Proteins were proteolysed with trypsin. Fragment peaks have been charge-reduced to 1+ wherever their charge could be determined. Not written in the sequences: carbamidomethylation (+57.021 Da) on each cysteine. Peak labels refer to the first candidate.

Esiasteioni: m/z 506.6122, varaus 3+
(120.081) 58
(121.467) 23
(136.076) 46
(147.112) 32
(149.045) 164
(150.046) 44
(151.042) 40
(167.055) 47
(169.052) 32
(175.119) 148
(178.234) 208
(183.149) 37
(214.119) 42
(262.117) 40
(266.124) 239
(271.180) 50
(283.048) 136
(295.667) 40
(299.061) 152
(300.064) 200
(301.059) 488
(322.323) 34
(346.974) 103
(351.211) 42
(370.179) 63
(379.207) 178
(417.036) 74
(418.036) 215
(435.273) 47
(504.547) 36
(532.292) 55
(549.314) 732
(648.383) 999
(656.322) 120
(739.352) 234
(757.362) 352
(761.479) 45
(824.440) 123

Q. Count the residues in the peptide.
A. The peptide has 13 residues.

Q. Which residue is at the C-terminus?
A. R (arginine).

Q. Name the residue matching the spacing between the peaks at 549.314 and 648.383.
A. With a residue mass of 99.068, valine (V) matches the gap of 99.069.

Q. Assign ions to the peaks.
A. 175.119 is y1 | 435.273 is y3 | 549.314 is y4 | 648.383 is y5 | 761.479 is y6 | 266.124 is b3 | 379.207 is b4 | 656.322 is b6 | 757.362 is b7 | 271.180 is y2-NH3 | 532.292 is y4-NH3 | 739.352 is b7-H2O | 370.179 is b7-H2O(2+) | 351.211 is a4 | 214.119 is VN internal | 262.117 is NF internal | 120.081 is Imm-F | 136.076 is Imm-Y

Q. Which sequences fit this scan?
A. GAHIYNTLVNFIR
Confidence in the match: high
Other possibilities: none in contention

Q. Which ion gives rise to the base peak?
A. m/z 648.383: y5, the last 5 residues (VNFIR), charge 1+.

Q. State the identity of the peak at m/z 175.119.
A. m/z 175.119 is y1: the last residue (R), charge 1+.

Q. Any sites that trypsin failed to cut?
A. Missed cleavages: none.

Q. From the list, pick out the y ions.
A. y1, y3, y4, y5 and y6.